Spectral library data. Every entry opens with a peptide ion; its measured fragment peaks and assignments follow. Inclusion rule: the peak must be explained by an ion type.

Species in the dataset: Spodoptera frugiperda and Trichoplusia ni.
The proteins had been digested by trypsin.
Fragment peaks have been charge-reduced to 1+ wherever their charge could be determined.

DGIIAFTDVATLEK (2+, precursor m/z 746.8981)
120.081	533	imm(F)
129.102	191	y1-H2O
130.086	127	y1-NH3
147.113	214	y1
157.134	103	int. IA-CO
171.113	58	int. GI
173.056	81	b2
185.129	128	int. IA
187.144	80	int. TL-CO
215.139	113	int. TL
243.133	59	int. LE
249.123	61	int. FT
258.145	404	a3
276.156	106	y2
286.140	999	b3
316.150	61	int. TDV
387.185	80	int. TDVA
389.242	97	y3
399.225	104	b4
490.288	286	y4
561.325	189	y5
660.394	132	y6
775.418	117	y7
876.467	218	y8
1023.536	405	y9
1094.573	386	y10
1207.663	155	y11
How sure: 99%

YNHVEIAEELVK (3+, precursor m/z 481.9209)
110.072	404	imm(H)
129.102	493	y1-H2O
130.086	378	y1-NH3
136.076	999	imm(Y)
147.113	648	y1
173.092	134	int. AE-CO
201.087	300	int. AE
201.123	102	int. VE-CO
209.140	73	int. HV-CO
215.139	106	int. EI-CO
229.118	81	int. VE
237.135	125	int. HV
243.133	116	int. EI
246.181	328	y2
252.109	210	int. NH
259.092	240	int. EE
330.129	342	int. AEE
348.166	107	int. HVE-H2O
351.177	100	int. NHV
354.165	129	int. EEL-H2O
359.265	171	y3
366.177	119	int. HVE
372.176	158	int. EEL
397.161	100	b3-H2O
398.145	130	b3-NH3
415.172	584	b3
443.212	203	int. EIAE
486.248	79	a4
488.307	224	y4
497.209	80	b4-NH3
514.239	252	b4
599.342	100	y5-H2O
615.286	160	a5
617.352	266	y5
626.255	154	b5-NH3
643.282	617	b5
688.386	410	y6
728.371	96	a6
756.366	96	b6
How sure: 99%

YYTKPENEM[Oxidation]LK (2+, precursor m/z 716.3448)
129.102	999	y1-H2O
130.086	74	y1-NH3
136.076	756	imm(Y)
147.113	118	y1
199.108	18	int. PE-CO
212.139	175	int. TK-H2O
227.103	36	int. PE
230.150	450	int. TK
237.123	29	int. YT-CO
244.093	23	int. EN
260.197	58	y2
265.118	63	int. YT
299.139	809	a2
327.134	335	b2
341.145	61	int. PEN
343.234	45	y3-CH4SO
391.129	19	int. NEM[Oxidation]
407.233	63	y3
410.171	19	b3-H2O
428.182	78	b3
470.188	85	int. PENE
472.276	21	y4-CH4SO
538.266	24	b4-H2O
586.320	70	y5-CH4SO
617.222	57	int. PENEM[Oxidation]
650.317	61	y5
730.306	44	int. PENEM[Oxidation]L
779.361	29	y6
812.414	844	y7-CH4SO
858.398	65	y7-H2O
876.412	744	y7
940.509	142	y8-CH4SO
987.485	18	y8-NH3
1004.508	135	y8
1025.453	22	b8
1041.557	164	y9-CH4SO
1087.544	18	y9-H2O
1105.555	99	y9
1204.623	37	y10-CH4SO
1268.619	31	y10
1431.688	75	prec
How sure: 99%

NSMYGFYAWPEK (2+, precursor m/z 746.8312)
120.081	334	imm(F)
129.102	213	y1-H2O
130.087	120	y1-NH3
136.076	523	imm(Y)
147.113	269	y1
159.092	94	imm(W)
174.087	266	a2
184.072	90	b2-H2O
199.108	105	int. PE-CO
202.082	387	b2
209.091	65	int. PE-H2O
227.103	224	int. PE
258.146	154	y2-H2O
276.156	202	y2
315.112	132	b3-H2O
316.094	65	b3-NH3
333.123	280	b3
355.197	69	y3-H2O
368.160	167	int. YGF
373.208	999	y3
439.199	134	int. GFYA
559.288	200	y4
630.325	87	y5
793.389	73	y6
997.474	150	y8
1160.539	82	y9
How sure: 99%